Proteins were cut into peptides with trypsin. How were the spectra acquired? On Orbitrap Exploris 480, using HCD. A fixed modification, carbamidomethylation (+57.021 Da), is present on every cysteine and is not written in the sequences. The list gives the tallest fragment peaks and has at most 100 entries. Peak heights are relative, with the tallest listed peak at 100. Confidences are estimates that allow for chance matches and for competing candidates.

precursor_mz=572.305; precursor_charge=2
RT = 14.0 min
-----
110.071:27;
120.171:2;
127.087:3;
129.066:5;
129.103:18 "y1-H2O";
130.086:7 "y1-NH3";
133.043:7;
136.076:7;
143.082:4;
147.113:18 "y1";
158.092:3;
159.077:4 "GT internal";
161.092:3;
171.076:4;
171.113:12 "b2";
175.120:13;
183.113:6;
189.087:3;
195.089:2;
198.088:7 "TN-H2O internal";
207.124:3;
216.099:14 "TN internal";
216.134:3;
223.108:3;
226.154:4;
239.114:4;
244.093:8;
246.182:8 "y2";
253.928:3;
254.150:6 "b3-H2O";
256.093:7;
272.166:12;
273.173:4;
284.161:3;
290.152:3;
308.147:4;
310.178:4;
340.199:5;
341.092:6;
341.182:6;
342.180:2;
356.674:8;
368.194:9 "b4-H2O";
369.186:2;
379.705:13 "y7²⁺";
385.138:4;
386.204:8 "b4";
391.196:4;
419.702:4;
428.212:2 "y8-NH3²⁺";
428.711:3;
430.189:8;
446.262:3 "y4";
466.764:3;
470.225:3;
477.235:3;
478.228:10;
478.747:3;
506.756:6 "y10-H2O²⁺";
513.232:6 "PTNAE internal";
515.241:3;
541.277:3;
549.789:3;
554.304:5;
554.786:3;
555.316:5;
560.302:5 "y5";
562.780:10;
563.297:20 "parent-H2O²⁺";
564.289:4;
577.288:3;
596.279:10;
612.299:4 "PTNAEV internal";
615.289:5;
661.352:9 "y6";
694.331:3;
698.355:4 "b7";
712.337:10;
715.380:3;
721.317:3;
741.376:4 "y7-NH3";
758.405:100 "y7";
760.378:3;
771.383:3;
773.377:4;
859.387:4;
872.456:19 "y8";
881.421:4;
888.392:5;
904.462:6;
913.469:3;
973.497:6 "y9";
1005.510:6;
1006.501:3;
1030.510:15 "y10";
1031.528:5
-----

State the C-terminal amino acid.
K (lysine).

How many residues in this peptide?
It contains 11 residues.

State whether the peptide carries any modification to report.
No reportable modification.

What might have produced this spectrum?
LGTNPTNAEVK (firm, 99%)

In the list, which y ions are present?
y1, y2, y4, y5, y6, y7, y8, y9 and y10.

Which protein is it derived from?
Myosin light chain 1/3, skeletal muscle isoform (Myl1, P05977), residues 76 to 86.

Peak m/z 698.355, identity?
m/z 698.355 is b7: the first 7 residues (LGTNPTN), charge 1+.